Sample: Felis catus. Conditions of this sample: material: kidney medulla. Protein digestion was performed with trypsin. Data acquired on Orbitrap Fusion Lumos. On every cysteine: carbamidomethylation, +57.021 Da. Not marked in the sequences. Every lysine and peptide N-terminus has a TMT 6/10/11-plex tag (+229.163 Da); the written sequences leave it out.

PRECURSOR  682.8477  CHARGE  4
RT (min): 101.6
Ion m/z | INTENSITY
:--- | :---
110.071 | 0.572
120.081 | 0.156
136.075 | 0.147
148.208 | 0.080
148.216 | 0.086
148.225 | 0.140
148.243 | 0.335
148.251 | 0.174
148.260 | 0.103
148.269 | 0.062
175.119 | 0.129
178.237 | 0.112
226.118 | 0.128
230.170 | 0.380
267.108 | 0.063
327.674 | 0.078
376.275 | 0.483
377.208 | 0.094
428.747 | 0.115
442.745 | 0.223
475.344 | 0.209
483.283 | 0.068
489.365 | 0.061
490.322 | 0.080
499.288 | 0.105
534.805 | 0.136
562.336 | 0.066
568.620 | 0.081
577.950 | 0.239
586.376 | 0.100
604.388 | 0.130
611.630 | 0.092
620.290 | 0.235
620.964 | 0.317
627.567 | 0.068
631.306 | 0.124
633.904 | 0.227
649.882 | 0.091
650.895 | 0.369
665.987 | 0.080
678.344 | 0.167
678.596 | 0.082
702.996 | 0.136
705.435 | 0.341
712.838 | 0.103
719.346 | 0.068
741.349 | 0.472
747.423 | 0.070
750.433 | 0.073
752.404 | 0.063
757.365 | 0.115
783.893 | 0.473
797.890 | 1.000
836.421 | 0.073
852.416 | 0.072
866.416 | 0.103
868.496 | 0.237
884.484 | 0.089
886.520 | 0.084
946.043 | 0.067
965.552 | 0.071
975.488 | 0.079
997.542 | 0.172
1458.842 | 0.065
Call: MSGN(+0.98)GRELGEYGLHEYTEVK - fairly confident, 95%
Mods: deamidation on N4 | Molecular formula: C113[13C]8H188N28[15N]2O39S | Calculated mass: 2727.3580 Da | Error: +1.4 ppm | Backbone bonds with an ion: 11 of 19 | Protein: Aldehyde dehydrogenase domain-containing protein (ALDH1A1, A0ABI7Y9T4) | Precursor neutral mass: 2727.362 Da | Stretches of unproven order: M1-N4, G5-E10
Interpreted peaks: [(110.071, "imm(H)"), (136.075, "imm(Y)"), (230.170, "intact tag"), (267.108, "int(HE)"), (376.275, "y1"), (475.344, "y2"), (577.950, "b14^3"), (586.376, "y3-H2O"), (604.388, "y3"), (620.290, "b4"), (620.964, "b15^3"), (631.306, "b10^2"), (678.344, "parent-H2O^4"), (678.596, "parent-NH3^4"), (705.435, "y4"), (712.838, "b11^2"), (741.349, "b12^2"), (797.890, "b13^2"), (866.416, "b14^2"), (868.496, "y5"), (997.542, "y6")]